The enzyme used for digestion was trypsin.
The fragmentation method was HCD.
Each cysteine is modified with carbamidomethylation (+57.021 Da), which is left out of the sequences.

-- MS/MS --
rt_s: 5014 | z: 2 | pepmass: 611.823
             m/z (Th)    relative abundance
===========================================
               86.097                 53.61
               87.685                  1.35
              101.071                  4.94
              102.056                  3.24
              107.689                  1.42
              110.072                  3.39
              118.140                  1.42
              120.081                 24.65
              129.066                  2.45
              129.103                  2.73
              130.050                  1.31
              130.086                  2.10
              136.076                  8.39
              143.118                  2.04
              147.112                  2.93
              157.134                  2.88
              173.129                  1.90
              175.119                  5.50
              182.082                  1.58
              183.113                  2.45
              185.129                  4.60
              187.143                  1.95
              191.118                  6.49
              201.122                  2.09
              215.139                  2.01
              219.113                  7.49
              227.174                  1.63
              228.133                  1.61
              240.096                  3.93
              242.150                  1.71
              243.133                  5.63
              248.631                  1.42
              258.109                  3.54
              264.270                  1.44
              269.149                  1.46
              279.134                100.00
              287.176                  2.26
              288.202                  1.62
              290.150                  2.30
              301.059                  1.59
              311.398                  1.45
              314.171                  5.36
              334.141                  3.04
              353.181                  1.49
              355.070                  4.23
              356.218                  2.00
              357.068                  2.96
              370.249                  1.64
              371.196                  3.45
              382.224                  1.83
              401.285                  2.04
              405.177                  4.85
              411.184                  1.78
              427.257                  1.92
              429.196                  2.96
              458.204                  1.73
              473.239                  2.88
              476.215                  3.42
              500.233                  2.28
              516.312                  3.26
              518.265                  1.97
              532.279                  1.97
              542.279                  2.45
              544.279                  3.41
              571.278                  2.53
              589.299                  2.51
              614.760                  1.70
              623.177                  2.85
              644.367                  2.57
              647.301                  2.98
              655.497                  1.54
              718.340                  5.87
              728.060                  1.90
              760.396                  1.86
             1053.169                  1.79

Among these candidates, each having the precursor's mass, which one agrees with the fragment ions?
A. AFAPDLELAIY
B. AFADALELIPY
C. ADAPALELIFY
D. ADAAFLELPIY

B fits best. The number of matched b and y ions is 3 for A, 8 for B, 2 for C and 5 for D.

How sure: very high, 99%
Ions assigned:
m/z 182.082: y1+
m/z 279.134: y2+
m/z 219.113: b2+
m/z 290.150: b3+
m/z 405.177: b4+
m/z 476.215: b5+
m/z 589.299: b6+
m/z 718.340: b7+
m/z 458.204: b5-H2O+
m/z 191.118: a2+
m/z 157.134: AL-CO internal
m/z 185.129: AL internal
m/z 215.139: LE-CO internal
m/z 227.174: LI internal
m/z 243.133: LE internal
m/z 258.109: ADA internal
m/z 314.171: ALE internal
m/z 334.141: FAD internal
m/z 356.218: LEL internal
m/z 371.196: ADAL internal
m/z 427.257: ALEL internal
m/z 429.196: DALE internal
m/z 86.097: L/I immonium
m/z 102.056: E immonium
m/z 120.081: F immonium
m/z 136.076: Y immonium